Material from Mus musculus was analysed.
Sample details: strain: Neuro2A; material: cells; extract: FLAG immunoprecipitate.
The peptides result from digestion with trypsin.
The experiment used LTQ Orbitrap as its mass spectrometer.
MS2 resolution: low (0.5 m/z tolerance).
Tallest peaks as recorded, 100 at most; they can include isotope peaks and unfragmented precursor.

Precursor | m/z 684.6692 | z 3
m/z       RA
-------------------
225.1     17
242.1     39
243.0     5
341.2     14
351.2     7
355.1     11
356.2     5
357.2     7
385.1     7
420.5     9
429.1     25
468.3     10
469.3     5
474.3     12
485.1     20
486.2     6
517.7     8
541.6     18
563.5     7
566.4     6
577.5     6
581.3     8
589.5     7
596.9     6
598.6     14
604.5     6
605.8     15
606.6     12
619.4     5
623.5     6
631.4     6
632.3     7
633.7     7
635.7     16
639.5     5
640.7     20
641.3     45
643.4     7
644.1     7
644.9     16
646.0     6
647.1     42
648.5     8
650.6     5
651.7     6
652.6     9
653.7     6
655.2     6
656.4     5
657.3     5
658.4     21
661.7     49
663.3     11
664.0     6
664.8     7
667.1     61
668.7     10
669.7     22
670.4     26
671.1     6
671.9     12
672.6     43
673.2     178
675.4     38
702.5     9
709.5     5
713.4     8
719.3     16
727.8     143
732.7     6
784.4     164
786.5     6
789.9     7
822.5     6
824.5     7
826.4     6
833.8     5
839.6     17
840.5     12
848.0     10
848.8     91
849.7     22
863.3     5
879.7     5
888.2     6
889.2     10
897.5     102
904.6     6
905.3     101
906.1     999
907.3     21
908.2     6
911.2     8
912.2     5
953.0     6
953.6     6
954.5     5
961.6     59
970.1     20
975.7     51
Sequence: LQNEIDQELEHNN(deam)SLVR
Chance of being right: 50%
Alternatives: LQNEIDQELEHN(deam)NSLVR, probability 40%; LQNEIDQ(deam)ELEHNNSLVR, probability 10%
Source protein: PDZ domain-containing protein 8 (Pdzd8, B9EJ80); Protein positions: 1036-1052; Observed mass: 2050.986 Da
What each peak is for the first candidate: 242.1 is b2; 647.1 is y16(3+); 670.4 is y11(2+); 675.4 is b11(2+); 727.8 is y12(2+); 784.4 is y13(2+); 848.8 is y14(2+); 906.1 is y15(2+)